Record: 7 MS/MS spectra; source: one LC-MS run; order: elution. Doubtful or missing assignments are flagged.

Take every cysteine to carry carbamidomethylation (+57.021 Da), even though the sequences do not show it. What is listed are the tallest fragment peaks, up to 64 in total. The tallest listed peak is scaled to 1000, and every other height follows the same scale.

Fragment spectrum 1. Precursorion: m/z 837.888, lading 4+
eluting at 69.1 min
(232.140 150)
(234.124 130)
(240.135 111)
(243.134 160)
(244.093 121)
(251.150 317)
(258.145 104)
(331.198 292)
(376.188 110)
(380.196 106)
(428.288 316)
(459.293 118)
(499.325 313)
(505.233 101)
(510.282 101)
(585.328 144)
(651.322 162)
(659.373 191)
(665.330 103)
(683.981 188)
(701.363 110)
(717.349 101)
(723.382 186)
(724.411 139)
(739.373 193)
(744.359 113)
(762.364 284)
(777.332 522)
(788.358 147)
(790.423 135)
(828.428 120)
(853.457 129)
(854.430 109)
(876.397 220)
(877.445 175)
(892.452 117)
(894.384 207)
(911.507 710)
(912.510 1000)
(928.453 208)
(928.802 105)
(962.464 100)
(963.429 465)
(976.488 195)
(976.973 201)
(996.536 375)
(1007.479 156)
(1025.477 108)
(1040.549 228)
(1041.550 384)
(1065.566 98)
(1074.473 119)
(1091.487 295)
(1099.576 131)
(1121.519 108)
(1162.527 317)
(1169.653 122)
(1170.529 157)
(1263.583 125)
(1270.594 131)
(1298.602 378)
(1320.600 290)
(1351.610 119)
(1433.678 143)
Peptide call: LHEDGIDNLSEDGKEGVSVTEDESMAEKPSK picked at isotope +3
ID confidence: 90%
Formula: C137H221N37O58S
Matched intensity: 21%
Backbone bonds with an ion: 14 of 30
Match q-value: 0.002
Species: Mus musculus
Annotation:
b(2)	251.150
y(3)	331.198
b(3)	380.196
y(4)	459.293
y(6)	659.373
b(6)	665.330
b(14)²⁺	762.364
y(7)	790.423
b(8)-H2O	876.397
y(8)	877.445
b(8)	894.384
b(9)	1007.479
y(10)	1121.519
b(22)²⁺	1170.529
y(12)	1351.610

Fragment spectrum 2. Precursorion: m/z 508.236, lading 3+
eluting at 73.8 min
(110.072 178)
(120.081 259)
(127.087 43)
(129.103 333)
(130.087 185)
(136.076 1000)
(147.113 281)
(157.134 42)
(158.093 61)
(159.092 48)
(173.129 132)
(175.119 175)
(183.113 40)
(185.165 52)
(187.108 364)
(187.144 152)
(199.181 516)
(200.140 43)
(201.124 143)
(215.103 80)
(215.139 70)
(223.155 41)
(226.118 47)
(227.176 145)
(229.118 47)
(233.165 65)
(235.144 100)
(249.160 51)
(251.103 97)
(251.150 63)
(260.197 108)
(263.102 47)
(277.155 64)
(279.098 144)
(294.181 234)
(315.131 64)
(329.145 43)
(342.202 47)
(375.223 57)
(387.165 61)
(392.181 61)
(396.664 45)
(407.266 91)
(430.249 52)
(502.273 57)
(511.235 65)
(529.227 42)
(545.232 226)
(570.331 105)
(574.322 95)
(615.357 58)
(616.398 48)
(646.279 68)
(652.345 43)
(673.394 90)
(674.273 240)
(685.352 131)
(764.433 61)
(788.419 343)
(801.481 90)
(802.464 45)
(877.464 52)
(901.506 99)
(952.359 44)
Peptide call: GTRDDEYDYLFK picked at isotope +1
ID confidence: 99%
Formula: C68H96N16O24
Matched intensity: 43%
Backbone bonds with an ion: 8 of 11
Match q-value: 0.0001
Annotation:
Imm-F	120.081
y(1)-H2O	129.103
y(1)-NH3	130.087
Imm-Y	136.076
y(1)	147.113
b(3)²⁺	158.093
y(2)-NH3	277.155
y(2)	294.181
internal RDD	387.165
internal DYL	392.181
y(3)	407.266
b(5)	545.232
y(4)	570.331
a(6)	646.279
b(6)	674.273
y(5)	685.352
b(8)	952.359

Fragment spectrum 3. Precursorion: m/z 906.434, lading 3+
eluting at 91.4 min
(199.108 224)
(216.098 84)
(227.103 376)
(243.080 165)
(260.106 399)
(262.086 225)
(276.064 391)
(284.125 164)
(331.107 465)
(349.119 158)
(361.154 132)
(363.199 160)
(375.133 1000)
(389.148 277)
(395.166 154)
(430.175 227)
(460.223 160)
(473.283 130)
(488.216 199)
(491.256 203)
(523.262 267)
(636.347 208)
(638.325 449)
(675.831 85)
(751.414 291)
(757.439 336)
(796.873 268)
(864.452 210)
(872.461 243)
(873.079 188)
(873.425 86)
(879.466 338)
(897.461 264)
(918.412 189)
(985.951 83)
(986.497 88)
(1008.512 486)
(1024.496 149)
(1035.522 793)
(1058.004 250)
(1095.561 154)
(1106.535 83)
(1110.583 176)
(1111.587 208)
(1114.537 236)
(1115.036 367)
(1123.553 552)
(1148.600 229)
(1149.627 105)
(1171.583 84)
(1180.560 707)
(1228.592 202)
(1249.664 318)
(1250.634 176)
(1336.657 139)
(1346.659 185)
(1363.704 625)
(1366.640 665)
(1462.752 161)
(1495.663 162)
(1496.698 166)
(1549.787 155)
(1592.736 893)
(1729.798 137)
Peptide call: VCDILKQEHPEWGDEQLFQTSR picked at isotope +2
ID confidence: 99%
Formula: C118H179N33O39S
Matched intensity: 58%
Backbone bonds with an ion: 16 of 21
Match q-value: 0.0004
Species: Mus musculus
Annotation:
internal PE-CO	199.108
internal PE	227.103
b(2)	260.106
internal CD	276.064
y(3)	363.199
b(3)	375.133
internal CDI	389.148
internal QEH	395.166
a(4)	460.223
b(4)	488.216
y(4)	491.256
internal KQEH	523.262
y(5)	638.325
y(6)	751.414
b(13)²⁺	796.873
y(7)	879.466
b(8)	986.497
y(8)	1008.512
y(17)²⁺	1058.004
a(9)	1095.561
b(9)-NH3	1106.535
y(18)²⁺	1114.537
y(18)²⁺ 13C	1115.036
b(9)	1123.553
y(10)	1180.560
y(20)²⁺	1228.592
y(11)	1366.640
y(12)	1495.663
b(13)	1592.736
y(14)	1729.798

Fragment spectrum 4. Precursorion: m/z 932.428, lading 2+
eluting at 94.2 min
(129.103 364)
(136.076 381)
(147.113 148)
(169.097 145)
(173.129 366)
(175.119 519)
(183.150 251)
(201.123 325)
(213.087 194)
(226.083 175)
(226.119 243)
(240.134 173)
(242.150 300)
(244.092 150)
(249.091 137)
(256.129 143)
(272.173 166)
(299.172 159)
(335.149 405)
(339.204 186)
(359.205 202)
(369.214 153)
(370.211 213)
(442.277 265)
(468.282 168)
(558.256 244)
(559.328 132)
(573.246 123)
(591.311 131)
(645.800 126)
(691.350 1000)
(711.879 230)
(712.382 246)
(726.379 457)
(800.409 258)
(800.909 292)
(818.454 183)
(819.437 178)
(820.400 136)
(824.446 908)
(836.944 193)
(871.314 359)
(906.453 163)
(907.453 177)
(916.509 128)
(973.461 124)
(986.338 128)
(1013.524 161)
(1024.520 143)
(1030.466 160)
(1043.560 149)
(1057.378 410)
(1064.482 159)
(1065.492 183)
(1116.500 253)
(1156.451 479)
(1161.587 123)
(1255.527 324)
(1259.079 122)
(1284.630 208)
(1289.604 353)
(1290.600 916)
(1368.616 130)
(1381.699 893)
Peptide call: SLENEPQNMMESLSPR picked at isotope +2
ID confidence: 80%
Annotation:
a(2)	173.129
y(1)	175.119
b(2)	201.123
y(2)	272.173
y(3)	359.205
y(5)	559.328
b(5)	573.246
y(9)	1064.482
y(9) 13C	1065.492
y(11)	1289.604
y(11) 13C	1290.600

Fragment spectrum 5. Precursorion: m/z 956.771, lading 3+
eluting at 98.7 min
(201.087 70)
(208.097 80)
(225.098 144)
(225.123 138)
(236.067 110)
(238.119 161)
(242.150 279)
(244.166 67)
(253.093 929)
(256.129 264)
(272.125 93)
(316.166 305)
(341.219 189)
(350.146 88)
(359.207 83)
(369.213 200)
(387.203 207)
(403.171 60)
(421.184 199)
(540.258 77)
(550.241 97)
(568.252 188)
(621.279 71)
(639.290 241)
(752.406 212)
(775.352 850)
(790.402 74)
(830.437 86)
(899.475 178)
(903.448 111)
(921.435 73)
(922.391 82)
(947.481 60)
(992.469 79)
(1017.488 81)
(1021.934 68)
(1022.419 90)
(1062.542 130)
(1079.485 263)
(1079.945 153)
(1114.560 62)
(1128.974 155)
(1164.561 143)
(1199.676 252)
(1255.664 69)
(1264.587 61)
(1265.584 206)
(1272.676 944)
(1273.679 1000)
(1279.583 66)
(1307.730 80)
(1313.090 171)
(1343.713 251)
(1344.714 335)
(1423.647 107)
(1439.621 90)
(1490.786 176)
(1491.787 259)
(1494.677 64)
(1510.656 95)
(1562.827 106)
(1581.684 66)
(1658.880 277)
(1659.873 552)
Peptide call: LQPSAIVDEATCAACDFNKPGASCQR picked at isotope +2
ID confidence: 99%
Formula: C117H188N36O42S3
Matched intensity: 20%
Backbone bonds with an ion: 13 of 25
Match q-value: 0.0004
Annotation:
b(2)-NH3	225.123
b(2)	242.150
y(4)	550.241
y(5)	621.279
y(7)	775.352
y(8)	903.448
y(9)	1017.488
y(18)²⁺	1021.934
y(20)²⁺	1128.974
y(10)	1164.561
y(11)	1279.583
y(24)²⁺	1313.090
y(12)	1439.621
y(13)	1510.656
y(14)	1581.684

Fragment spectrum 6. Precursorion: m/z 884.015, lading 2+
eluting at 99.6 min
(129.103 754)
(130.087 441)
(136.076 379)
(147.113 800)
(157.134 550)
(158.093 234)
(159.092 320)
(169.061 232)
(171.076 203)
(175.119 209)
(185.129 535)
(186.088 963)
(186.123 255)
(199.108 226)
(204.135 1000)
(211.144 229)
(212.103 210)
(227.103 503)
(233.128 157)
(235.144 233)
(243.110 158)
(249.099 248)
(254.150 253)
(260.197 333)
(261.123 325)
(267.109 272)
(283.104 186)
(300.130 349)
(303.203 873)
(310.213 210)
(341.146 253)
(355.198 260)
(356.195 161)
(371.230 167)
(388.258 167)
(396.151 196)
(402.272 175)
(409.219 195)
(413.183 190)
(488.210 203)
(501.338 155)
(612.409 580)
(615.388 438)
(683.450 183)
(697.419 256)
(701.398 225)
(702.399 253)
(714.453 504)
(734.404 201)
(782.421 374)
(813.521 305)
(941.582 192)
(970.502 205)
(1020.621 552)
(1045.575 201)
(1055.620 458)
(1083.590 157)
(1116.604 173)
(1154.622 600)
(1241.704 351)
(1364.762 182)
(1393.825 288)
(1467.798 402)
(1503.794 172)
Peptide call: ALSTPYIHSLAPLVVGK picked at isotope +1
ID confidence: 99%
Formula: C83H136N20O22
Matched intensity: 46%
Backbone bonds with an ion: 10 of 16
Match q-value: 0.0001
Species: Mus musculus
Annotation:
y(1)-H2O	129.103
y(1)-NH3	130.087
Imm-Y	136.076
y(1)	147.113
a(2)	157.134
b(2)	185.129
y(2)-H2O	186.123
y(2)	204.135
b(3)-H2O	254.150
y(3)	303.203
internal PLV	310.213
b(4)-H2O	355.198
y(4)	402.272
internal HSLA	409.219
y(6)	612.409
y(7)	683.450
y(13)²⁺	697.419
b(9)	970.502
y(10)	1020.621
b(10)	1083.590
b(11)	1154.622
b(13)	1364.762
y(13)	1393.825

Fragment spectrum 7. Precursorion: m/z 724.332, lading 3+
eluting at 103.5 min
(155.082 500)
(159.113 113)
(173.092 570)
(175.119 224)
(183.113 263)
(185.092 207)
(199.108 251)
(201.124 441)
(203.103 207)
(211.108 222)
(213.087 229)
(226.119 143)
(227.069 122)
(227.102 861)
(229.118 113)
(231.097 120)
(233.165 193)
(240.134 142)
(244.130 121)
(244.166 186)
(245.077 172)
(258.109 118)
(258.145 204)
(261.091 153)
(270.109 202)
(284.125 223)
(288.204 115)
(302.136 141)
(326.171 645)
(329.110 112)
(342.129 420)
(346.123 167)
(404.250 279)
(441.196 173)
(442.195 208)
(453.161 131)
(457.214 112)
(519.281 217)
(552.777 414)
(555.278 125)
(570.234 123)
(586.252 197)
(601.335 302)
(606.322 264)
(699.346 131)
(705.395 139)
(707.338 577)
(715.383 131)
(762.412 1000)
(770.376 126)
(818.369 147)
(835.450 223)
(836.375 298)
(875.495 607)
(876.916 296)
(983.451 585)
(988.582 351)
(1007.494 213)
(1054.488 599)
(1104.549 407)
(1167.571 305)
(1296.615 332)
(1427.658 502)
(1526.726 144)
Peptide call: ATEDPEVMELAFEGMDKEK picked at isotope +2
ID confidence: 99%
Formula: C92H145N21O35S2
Matched intensity: 43%
Backbone bonds with an ion: 13 of 18
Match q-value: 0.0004
Species: Mus musculus
Annotation:
b(2)-H2O	155.082
b(2)	173.092
y(2)-H2O	258.145
b(3)-H2O	284.125
b(3)	302.136
internal PEV	326.171
internal EDP	342.129
internal TED	346.123
y(3)	404.250
internal DPEV	441.196
internal PEVM	457.214
y(4)	519.281
internal PEVME	586.252
y(6)	707.338
y(7)-H2O	818.369
y(7)	836.375
y(15)²⁺	876.916
y(8)	983.451
y(9)	1054.488
y(10)	1167.571
y(11)	1296.615
y(12)	1427.658
y(13)	1526.726

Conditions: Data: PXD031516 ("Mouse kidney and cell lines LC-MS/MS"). Organism: Mus musculus. The sample: genotype: wild type. The proteins underwent trypsin digestion. The experiment used HCD for fragmentation.